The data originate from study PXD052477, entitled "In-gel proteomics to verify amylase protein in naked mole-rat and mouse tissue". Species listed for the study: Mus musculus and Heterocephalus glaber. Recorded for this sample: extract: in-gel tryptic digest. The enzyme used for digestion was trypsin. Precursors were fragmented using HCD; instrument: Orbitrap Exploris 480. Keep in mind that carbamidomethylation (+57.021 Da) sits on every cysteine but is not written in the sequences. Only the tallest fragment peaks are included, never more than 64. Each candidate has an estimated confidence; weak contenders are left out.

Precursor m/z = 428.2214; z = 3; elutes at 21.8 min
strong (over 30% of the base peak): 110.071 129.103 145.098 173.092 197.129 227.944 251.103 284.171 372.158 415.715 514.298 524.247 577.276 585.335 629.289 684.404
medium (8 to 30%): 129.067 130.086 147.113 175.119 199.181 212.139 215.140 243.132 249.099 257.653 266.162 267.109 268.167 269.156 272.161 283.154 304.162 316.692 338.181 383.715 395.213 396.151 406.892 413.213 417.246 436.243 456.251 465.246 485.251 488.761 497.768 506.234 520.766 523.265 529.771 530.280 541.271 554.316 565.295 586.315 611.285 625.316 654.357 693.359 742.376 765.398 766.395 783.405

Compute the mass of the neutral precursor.
It is 1281.642 Da, since (m/z − 1.00728) × 3 gives that value.

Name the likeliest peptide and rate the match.
[Gln->pyro-Glu]-QIM[Oxidation]KEIQEHK (prob. 99%)

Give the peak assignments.
197.13 [a2] | 129.10 [y1-H2O] | 524.25 [y4-NH3] | 110.07 [Imm-H] | 629.29 [b5] | 284.17 [y2] | 372.16 [b3] | 565.30 [b5-CH4SO] | 497.77 [y8-CH4SO++] | 541.27 [y4] | 520.77 [y8-H2O++] | 586.32 [y9++] | 529.77 [y8++] | 147.11 [y1] | 783.41 [y6] | 523.27 [y4-H2O] | 456.25 [y7++] | 130.09 [y1-NH3] | 266.16 [y2-H2O] | 765.40 [y6-H2O] | 611.29 [b5-H2O] | 654.36 [y5] | 742.38 [b6] | 413.21 [y3]

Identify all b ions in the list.
b3, b5 and b6.

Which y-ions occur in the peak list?
y1, y2, y3, y4, y5, y6, y7, y8 and y9.